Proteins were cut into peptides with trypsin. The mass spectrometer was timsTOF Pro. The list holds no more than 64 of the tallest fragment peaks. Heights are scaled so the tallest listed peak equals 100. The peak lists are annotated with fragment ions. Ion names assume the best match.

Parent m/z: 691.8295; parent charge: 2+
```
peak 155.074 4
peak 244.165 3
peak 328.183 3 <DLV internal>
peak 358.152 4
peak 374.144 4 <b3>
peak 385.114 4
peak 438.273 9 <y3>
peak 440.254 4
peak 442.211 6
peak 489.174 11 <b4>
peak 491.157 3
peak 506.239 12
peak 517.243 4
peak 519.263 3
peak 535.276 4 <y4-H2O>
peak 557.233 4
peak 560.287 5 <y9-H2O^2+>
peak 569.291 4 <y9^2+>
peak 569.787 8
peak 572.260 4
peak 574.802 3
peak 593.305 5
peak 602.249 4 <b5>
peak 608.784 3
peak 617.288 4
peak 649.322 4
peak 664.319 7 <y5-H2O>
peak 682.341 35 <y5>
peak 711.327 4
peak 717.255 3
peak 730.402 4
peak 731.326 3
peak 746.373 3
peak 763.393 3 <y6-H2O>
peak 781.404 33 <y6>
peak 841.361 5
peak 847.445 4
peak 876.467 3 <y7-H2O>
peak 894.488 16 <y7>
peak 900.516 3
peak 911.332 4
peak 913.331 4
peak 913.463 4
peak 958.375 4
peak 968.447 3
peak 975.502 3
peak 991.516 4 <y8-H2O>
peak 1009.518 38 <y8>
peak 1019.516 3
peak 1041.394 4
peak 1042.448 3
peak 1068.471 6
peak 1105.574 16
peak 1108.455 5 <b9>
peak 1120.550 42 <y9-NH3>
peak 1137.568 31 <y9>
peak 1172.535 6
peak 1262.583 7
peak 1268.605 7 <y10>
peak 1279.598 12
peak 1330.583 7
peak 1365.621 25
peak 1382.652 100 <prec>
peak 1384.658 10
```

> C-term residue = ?
Lysine, K.

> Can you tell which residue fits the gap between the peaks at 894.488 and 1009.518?
The match is aspartate (D): gap 115.030, residue mass 115.027.

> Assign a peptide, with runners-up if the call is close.
NMQDLVEDYKK
Match confidence: confident